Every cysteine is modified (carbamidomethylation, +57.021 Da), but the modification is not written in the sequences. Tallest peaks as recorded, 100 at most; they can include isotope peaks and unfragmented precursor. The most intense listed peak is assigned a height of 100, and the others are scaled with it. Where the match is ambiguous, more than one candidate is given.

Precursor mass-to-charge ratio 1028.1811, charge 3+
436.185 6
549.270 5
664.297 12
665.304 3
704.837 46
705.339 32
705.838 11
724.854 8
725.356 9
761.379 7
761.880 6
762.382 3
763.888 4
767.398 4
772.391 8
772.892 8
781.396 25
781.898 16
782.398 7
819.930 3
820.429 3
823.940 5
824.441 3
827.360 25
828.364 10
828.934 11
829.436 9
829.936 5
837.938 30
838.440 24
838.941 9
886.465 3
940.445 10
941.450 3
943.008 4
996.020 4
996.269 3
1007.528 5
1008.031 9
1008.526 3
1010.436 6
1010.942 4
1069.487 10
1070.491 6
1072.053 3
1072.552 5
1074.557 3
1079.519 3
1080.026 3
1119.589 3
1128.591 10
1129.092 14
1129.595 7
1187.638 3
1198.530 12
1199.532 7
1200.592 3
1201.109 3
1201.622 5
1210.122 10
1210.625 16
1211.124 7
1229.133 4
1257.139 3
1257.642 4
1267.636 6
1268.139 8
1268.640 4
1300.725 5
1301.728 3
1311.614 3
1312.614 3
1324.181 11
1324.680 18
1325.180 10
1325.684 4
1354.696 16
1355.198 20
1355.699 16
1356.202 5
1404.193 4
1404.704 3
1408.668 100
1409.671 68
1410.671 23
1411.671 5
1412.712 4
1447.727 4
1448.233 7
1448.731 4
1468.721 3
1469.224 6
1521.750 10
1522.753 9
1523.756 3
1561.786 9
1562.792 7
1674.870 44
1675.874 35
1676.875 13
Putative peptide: TSADPVLQIAAHEDIIPLEELYDICEK (confidence 0.99)
PTMs: only the fixed ones
Formula: C136H216N32O47S
Explained intensity: 93%
Bond coverage: 16 of 26
Source protein: Phosphopentomutase (deoB, P63925)
Precursor neutral mass: 3081.521 Da
Order taken from the database: T1-S2, A3-D4, P5-I9, A10-D14
Assignments:
| m/z | ion |
|---|---|
| 436.185 | y3 |
| 549.270 | y4 |
| 664.297 | y5 |
| 665.304 | y5 13C |
| 704.837 | y11(2+) |
| 705.339 | y11(2+) 13C |
| 705.838 | y11(2+) 13C2 |
| 724.854 | b14(2+) |
| 725.356 | b14(2+) 13C |
| 761.379 | y12(2+) |
| 761.880 | y12(2+) 13C |
| 762.382 | y12(2+) 13C2 |
| 772.391 | b15-H2O(2+) |
| 772.892 | b15-H2O(2+) 13C |
| 781.396 | b15(2+) |
| 781.898 | b15(2+) 13C |
| 782.398 | b15(2+) 13C2 |
| 827.360 | y6 |
| 828.364 | y6 13C |
| 828.934 | b16-H2O(2+) |
| 829.436 | b16-H2O(2+) 13C |
| 829.936 | b16-H2O(2+) 13C2 |
| 837.938 | b16(2+) |
| 838.440 | b16(2+) 13C |
| 838.941 | b16(2+) 13C2 |
| 886.465 | b17(2+) |
| 940.445 | y7 |
| 941.450 | y7 13C |
| 943.008 | b18(2+) |
| 1007.528 | b19(2+) |
| 1008.031 | b19(2+) 13C |
| 1008.526 | b19(2+) 13C2 |
| 1069.487 | y8 |
| 1070.491 | y8 13C |
| 1072.053 | b20(2+) |
| 1072.552 | b20(2+) 13C |
| 1079.519 | y18(2+) |
| 1080.026 | y18(2+) 13C |
| 1119.589 | b21-H2O(2+) |
| 1128.591 | b21(2+) |
| 1129.092 | b21(2+) 13C |
| 1129.595 | b21(2+) 13C2 |
| 1198.530 | y9 |
| 1199.532 | y9 13C |
| 1201.109 | b22-H2O(2+) |
| 1210.122 | b22(2+) |
| 1210.625 | b22(2+) 13C |
| 1211.124 | b22(2+) 13C2 |
| 1267.636 | b23(2+) |
| 1268.139 | b23(2+) 13C |
| 1268.640 | b23(2+) 13C2 |
| 1311.614 | y10 |
| 1312.614 | y10 13C |
| 1324.181 | b24(2+) |
| 1324.680 | b24(2+) 13C |
| 1325.180 | b24(2+) 13C2 |
| 1325.684 | b24(2+) 13C3 |
| 1354.696 | y23(2+) |
| 1355.198 | y23(2+) 13C |
| 1355.699 | y23(2+) 13C2 |
| 1356.202 | y23(2+) 13C3 |
| 1404.193 | b25(2+) |
| 1404.704 | b25(2+) 13C |
| 1408.668 | y11 |
| 1409.671 | y11 13C |
| 1410.671 | y11 13C2 |
| 1411.671 | y11 13C3 |
| 1447.727 | y25(2+) |
| 1448.233 | y25(2+) 13C |
| 1448.731 | y25(2+) 13C2 |
| 1468.721 | b26(2+) |
| 1469.224 | b26(2+) 13C |
| 1521.750 | y12 |
| 1522.753 | y12 13C |
| 1523.756 | y12 13C2 |
| 1561.786 | b15 |
| 1562.792 | b15 13C |
| 1674.870 | b16 |
| 1675.874 | b16 13C |
| 1676.875 | b16 13C2 |

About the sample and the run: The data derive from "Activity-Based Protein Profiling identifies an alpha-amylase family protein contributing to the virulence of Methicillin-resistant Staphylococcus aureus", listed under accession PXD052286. Sampled organism(s): Staphylococcus aureus. Experimental condition: strain: USA300 JE2; material: cells; medium: tryptic soy agar with 100 mM MgCl2; time: 24 h growth; extract: streptavidin enrichment of probe-labelled proteins. Protease: trypsin. Which instrument and fragmentation? LTQ Orbitrap and CID.